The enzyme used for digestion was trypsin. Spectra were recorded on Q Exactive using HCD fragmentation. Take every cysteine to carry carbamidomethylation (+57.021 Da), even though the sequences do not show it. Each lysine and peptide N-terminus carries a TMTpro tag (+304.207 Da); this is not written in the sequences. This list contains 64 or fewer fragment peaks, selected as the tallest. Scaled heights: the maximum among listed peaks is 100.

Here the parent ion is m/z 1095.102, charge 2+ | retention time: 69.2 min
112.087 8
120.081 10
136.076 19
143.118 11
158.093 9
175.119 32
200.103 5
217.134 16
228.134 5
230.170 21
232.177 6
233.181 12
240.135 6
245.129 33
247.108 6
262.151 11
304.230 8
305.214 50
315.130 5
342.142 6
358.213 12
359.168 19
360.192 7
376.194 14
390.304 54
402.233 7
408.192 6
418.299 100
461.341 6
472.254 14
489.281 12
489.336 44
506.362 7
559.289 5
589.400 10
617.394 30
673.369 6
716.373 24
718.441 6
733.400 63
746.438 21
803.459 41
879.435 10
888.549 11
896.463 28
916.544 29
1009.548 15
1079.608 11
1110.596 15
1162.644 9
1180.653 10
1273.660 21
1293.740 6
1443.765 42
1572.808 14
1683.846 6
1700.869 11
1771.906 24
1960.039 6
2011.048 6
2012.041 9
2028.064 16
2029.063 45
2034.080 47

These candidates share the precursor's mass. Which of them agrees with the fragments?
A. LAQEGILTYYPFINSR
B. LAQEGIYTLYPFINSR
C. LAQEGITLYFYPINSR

Answer: B
Looking at matched b and y ions, we get 18 for A, 22 for B and 17 for C.

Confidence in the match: near certain, 99%
Fragment assignments: 175.119 -> y1 | 262.151 -> y2 | 376.194 -> y3 | 489.281 -> y4 | 733.400 -> y6 | 896.463 -> y7 | 1009.548 -> y8 | 1110.596 -> y9 | 1273.660 -> y10 | 1443.765 -> y12 | 1572.808 -> y13 | 1700.869 -> y14 | 1771.906 -> y15 | 418.299 -> b1 | 489.336 -> b2 | 617.394 -> b3 | 746.438 -> b4 | 803.459 -> b5 | 916.544 -> b6 | 1079.608 -> b7 | 1180.653 -> b8 | 1293.740 -> b9 | 158.093 -> y1-NH3 | 359.168 -> y3-NH3 | 472.254 -> y4-NH3 | 716.373 -> y6-NH3 | 879.435 -> y7-NH3 | 1683.846 -> y14-NH3 | 1162.644 -> b8-H2O | 390.304 -> a1 | 461.341 -> a2 | 589.400 -> a3 | 718.441 -> a4 | 888.549 -> a6 | 200.103 -> int(AQ) | 217.134 -> int(PF-CO) | 228.134 -> int(IN) | 245.129 -> int(PF) | 315.130 -> int(QEG) | 358.213 -> int(PFI) | 408.192 -> int(YPF) | 559.289 -> int(PFINS) | 112.087 -> immonium R-NH3 | 120.081 -> immonium F | 136.076 -> immonium Y | 305.214 -> whole tag